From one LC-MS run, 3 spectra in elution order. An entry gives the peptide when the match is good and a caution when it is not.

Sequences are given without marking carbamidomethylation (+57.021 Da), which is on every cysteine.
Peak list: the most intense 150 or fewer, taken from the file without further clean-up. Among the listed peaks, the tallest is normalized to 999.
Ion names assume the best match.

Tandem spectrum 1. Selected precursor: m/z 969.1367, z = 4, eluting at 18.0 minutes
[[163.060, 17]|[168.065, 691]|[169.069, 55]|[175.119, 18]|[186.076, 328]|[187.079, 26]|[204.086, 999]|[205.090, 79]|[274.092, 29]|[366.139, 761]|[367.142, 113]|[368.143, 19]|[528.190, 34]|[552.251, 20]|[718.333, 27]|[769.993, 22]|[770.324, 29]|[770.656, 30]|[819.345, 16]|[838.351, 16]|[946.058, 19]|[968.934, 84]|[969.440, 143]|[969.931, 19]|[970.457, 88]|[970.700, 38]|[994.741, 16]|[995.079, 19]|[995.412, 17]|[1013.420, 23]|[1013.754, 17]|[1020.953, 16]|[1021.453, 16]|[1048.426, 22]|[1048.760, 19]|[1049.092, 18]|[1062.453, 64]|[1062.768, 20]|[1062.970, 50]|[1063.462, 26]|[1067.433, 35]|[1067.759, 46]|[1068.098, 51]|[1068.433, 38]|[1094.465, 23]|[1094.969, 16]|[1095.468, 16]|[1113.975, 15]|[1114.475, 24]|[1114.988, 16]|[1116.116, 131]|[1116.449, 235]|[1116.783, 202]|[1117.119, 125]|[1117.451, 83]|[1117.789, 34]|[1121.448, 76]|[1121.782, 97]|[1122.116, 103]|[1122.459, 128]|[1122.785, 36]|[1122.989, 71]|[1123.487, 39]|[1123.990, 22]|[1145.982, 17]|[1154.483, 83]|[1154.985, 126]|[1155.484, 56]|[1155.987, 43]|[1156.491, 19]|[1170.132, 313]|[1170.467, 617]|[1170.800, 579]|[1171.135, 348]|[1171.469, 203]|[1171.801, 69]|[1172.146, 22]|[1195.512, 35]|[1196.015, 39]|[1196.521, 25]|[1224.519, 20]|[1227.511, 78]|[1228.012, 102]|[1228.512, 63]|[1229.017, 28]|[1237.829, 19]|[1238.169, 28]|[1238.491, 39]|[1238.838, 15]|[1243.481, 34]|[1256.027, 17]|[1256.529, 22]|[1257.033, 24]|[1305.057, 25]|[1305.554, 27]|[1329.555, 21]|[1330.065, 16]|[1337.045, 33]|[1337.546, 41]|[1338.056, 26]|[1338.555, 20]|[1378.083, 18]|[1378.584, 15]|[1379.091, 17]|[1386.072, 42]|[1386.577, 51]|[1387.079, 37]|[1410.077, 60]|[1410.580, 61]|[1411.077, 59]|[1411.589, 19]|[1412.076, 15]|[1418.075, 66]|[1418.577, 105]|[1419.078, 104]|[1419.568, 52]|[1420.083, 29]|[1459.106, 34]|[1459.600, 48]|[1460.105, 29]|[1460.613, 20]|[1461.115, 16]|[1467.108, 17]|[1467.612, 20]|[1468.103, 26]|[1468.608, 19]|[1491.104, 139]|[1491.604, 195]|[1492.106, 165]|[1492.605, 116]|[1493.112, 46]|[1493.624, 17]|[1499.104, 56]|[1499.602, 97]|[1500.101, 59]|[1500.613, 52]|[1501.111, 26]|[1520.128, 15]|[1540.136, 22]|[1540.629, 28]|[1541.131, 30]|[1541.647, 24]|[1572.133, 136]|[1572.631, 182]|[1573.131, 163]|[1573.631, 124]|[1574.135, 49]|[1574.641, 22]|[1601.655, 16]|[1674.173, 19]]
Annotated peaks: 175.119 [y1 +R]; 552.251 [b4]; 168.065 [ox HexNAc-2H2O]; 186.076 [ox HexNAc-H2O]; 204.086 [ox HexNAc]; 366.139 [ox HexHexNAc]; 528.190 [ox Hex2HexNAc]; 769.993 [Y1³⁺]; 1154.483 [Y1²⁺]; 1227.511 [Y1+Fuc²⁺]; 1256.027 [Y2²⁺]; 1337.045 [Y3²⁺]; 1418.075 [Y4²⁺]; 1499.104 [Y5²⁺]; 169.069 [ox HexNAc-2H2O+i]; 187.079 [ox HexNAc-H2O+i]; 205.090 [ox HexNAc+i]; 367.142 [ox HexHexNAc+i]; 368.143 [ox HexHexNAc+2i]; 770.324 [Y1³⁺+i]; 770.656 [Y1³⁺+2i]; 1154.985 [Y1²⁺+i]; 1155.484 [Y1²⁺+2i]; 1155.987 [Y1²⁺+3i]; 1228.012 [Y1+Fuc²⁺+i]; 1228.512 [Y1+Fuc²⁺+2i]; 1229.017 [Y1+Fuc²⁺+3i]; 1256.529 [Y2²⁺+i]; 1257.033 [Y2²⁺+2i]; 1337.546 [Y3²⁺+i]; 1338.056 [Y3²⁺+2i]; 1338.555 [Y3²⁺+3i]; 1418.577 [Y4²⁺+i]; 1419.078 [Y4²⁺+2i]; 1419.568 [Y4²⁺+3i]; 1499.602 [Y5²⁺+i]; 1500.101 [Y5²⁺+2i]; 1500.613 [Y5²⁺+3i]
Sequence: RHEEGHM[Oxidation]LN[Glycan:HexNAc4Hex5Fuc1]CTCFGQGR, probability 0.90
Chemical formula: C151H241N35O77S3
Monoisotopic mass: 3872.5181 Da
Precursor mass error: -0.1 ppm
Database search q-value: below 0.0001
Neutral mass: 3872.518 Da
Residues whose order the peaks leave open: R1-E4, G5-G16

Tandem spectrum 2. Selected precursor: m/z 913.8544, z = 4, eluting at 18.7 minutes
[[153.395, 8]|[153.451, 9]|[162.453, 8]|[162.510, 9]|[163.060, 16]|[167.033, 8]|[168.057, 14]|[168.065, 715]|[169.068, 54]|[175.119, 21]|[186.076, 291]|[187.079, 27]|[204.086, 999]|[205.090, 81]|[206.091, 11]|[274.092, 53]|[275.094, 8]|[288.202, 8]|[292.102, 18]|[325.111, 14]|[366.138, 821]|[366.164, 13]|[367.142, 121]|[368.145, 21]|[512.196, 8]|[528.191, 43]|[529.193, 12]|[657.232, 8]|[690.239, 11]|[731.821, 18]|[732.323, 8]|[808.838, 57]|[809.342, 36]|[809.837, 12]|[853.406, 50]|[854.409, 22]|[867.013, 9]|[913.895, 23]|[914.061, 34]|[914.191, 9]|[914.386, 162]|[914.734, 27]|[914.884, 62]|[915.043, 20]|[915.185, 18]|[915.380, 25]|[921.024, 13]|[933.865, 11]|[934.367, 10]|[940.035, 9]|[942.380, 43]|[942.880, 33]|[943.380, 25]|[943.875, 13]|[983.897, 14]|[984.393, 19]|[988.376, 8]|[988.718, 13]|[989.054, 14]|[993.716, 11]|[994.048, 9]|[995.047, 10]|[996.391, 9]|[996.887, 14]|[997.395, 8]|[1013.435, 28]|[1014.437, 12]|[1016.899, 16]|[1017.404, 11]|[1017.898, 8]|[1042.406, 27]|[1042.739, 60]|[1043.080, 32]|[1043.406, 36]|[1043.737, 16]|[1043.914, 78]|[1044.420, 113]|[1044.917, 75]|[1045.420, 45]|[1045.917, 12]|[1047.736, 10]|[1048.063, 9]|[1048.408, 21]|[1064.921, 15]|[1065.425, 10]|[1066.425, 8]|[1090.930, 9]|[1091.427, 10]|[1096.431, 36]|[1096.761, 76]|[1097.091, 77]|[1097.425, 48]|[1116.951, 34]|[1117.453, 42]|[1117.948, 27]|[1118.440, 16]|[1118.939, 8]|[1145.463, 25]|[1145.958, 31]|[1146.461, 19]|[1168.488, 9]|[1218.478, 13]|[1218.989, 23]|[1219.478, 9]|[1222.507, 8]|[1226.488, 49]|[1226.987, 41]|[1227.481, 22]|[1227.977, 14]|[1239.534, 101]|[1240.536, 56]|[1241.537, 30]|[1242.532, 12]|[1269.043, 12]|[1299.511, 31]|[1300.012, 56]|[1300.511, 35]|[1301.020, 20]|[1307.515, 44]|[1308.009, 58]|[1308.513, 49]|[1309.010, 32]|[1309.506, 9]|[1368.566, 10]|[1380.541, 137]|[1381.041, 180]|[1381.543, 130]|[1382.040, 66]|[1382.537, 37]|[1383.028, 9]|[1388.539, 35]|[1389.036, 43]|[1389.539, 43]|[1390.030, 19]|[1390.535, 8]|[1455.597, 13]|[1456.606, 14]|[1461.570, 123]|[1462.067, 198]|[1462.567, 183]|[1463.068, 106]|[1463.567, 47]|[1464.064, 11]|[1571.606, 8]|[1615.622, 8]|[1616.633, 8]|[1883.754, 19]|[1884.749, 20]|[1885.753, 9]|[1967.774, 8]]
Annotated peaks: 175.119 [y1 +R]; 853.406 [y7]; 1013.435 [y8 +C]; 1239.534 [y10 +PE]; 1368.566 [y11 +E]; 1455.597 [y12 +S]; 168.065 [ox HexNAc-2H2O]; 186.076 [ox HexNAc-H2O]; 204.086 [ox HexNAc]; 366.138 [ox HexHexNAc]; 528.191 [ox Hex2HexNAc]; 942.380 [Y0²⁺]; 1043.914 [Y1²⁺]; 1116.951 [Y1+Fuc²⁺]; 1145.463 [Y2²⁺]; 1218.478 [Y2+Fuc²⁺]; 1226.488 [Y3²⁺]; 1307.515 [Y4²⁺]; 1388.539 [Y5²⁺]; 1883.754 [Y0]; 169.068 [ox HexNAc-2H2O+i]; 187.079 [ox HexNAc-H2O+i]; 205.090 [ox HexNAc+i]; 206.091 [ox HexNAc+2i]; 367.142 [ox HexHexNAc+i]; 368.145 [ox HexHexNAc+2i]; 529.193 [ox Hex2HexNAc+i]; 854.409 [y7+i]; 942.880 [Y0²⁺+i]; 943.380 [Y0²⁺+2i]; 943.875 [Y0²⁺+3i]; 1014.437 [y8+i]; 1044.420 [Y1²⁺+i]; 1044.917 [Y1²⁺+2i]; 1045.420 [Y1²⁺+3i]; 1117.453 [Y1+Fuc²⁺+i]; 1117.948 [Y1+Fuc²⁺+2i]; 1145.958 [Y2²⁺+i]; 1146.461 [Y2²⁺+2i]; 1218.989 [Y2+Fuc²⁺+i]; 1226.987 [Y3²⁺+i]; 1227.481 [Y3²⁺+2i]; 1227.977 [Y3²⁺+3i]; 1240.536 [y10+i]; 1241.537 [y10+2i]; 1242.532 [y10+3i]; 1308.009 [Y4²⁺+i]; 1308.513 [Y4²⁺+2i]; 1309.010 [Y4²⁺+3i]; 1389.036 [Y5²⁺+i]; 1389.539 [Y5²⁺+2i]; 1390.030 [Y5²⁺+3i]; 1456.606 [y12+i]; 1884.749 [Y0+i]; 1885.753 [Y0+2i]
Sequence: GPNCSEPECPGNCHLR carrying about 1769 Da of N-glycan of unsettled composition, probability 0.90
Neutral mass: 3651.388 Da

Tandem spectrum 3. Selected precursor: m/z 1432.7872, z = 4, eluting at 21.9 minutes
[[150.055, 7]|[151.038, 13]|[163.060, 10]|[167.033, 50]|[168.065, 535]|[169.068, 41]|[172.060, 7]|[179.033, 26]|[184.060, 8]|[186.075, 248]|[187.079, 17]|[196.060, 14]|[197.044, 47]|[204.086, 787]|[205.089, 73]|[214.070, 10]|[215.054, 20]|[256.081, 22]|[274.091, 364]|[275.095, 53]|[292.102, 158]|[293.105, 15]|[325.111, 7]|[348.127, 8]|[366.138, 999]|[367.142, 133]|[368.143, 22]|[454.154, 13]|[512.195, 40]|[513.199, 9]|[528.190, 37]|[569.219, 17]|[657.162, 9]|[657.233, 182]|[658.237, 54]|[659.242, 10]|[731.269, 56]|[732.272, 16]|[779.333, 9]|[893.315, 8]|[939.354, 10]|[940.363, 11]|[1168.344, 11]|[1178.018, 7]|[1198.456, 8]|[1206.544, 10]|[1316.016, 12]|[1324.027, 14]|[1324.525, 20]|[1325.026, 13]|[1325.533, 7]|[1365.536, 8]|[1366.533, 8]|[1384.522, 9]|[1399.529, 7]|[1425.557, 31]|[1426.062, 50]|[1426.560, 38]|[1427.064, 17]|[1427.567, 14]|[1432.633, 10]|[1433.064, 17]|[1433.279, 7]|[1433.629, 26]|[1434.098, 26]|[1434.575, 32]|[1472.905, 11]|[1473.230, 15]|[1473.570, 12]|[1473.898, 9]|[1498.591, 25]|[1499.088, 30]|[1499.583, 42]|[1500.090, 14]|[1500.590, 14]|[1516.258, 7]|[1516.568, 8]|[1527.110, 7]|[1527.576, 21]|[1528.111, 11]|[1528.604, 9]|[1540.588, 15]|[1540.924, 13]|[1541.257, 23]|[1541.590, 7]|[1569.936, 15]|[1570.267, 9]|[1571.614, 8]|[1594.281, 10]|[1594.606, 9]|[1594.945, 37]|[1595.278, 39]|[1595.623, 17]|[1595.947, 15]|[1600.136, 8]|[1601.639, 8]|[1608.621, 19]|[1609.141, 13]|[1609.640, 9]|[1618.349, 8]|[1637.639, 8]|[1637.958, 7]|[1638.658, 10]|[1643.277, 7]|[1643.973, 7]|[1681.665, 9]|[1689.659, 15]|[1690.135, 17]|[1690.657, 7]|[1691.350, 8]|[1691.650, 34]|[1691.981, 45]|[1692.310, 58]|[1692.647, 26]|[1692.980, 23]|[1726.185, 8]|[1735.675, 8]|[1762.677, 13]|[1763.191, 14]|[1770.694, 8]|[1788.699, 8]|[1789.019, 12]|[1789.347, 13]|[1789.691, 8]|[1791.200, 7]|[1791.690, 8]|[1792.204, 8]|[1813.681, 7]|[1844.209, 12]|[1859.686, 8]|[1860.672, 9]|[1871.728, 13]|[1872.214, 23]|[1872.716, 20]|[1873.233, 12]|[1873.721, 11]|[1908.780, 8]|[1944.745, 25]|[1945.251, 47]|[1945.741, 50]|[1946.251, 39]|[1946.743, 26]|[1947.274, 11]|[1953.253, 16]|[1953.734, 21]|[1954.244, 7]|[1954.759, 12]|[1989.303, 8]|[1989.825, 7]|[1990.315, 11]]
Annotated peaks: -
Sequence: unidentified
Neutral mass: 5727.120 Da

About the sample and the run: Protein cleavage by trypsin. Method used for fragmentation: HCD.